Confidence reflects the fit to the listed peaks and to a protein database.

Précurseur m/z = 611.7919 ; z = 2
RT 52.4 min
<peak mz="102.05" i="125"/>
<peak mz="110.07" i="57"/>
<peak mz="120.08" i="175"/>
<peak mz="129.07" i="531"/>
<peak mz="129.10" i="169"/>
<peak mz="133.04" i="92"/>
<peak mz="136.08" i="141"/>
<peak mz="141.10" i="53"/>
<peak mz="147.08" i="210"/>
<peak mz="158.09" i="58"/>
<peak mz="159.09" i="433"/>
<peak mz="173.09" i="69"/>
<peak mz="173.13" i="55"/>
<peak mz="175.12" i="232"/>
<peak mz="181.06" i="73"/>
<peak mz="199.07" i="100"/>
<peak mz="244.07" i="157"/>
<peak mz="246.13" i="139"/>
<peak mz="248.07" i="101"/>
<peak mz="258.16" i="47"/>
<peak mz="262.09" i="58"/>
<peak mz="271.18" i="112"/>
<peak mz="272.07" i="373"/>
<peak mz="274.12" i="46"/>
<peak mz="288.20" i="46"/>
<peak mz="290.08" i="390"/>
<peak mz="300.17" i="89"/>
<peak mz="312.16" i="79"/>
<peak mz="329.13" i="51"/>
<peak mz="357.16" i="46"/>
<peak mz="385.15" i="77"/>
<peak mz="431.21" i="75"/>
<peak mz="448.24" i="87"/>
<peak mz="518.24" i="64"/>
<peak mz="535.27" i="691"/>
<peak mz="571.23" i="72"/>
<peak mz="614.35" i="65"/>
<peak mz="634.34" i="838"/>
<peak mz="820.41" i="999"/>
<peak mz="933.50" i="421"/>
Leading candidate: EC[Carbamidomethyl]LWVSC[Carbamidomethyl]IR, 0.99
PTMs: carbamidomethylation on C2 and carbamidomethylation on C7
Chemical formula: C52H83N15O15S2
Monoisotopic mass: 1221.5634 Da
Error: +4.7 ppm
Explained intensity: 73%
Cleavages seen: 7 of 8
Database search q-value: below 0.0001
Precursor neutral mass: 1221.569 Da
Residues whose order the peaks leave open: E1-C2
Interpreted peaks: 102.05 [a1] | 133.04 [C(cam) immonium] | 158.09 [y1-NH3] | 159.09 [W immonium] | 175.12 [y1] | 246.13 [C[Carbamidomethyl]L-CO internal] | 248.07 [SC[Carbamidomethyl] internal] | 262.09 [a2] | 271.18 [y2-NH3] | 272.07 [b2-H2O] | 274.12 [C[Carbamidomethyl]L internal] | 288.20 [y2] | 290.08 [b2] | 300.17 [LW internal] | 385.15 [b3-H2O] | 431.21 [y3-NH3] | 448.24 [y3] | 518.24 [y4-NH3] | 535.27 [y4] | 571.23 [b4-H2O] | 634.34 [y5] | 820.41 [y6] | 933.50 [y7]

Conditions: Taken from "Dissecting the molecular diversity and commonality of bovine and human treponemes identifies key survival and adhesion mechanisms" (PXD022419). Recorded for this sample: material: cell pellet. Digestion was done with trypsin. For these measurements the instrument was Q Exactive.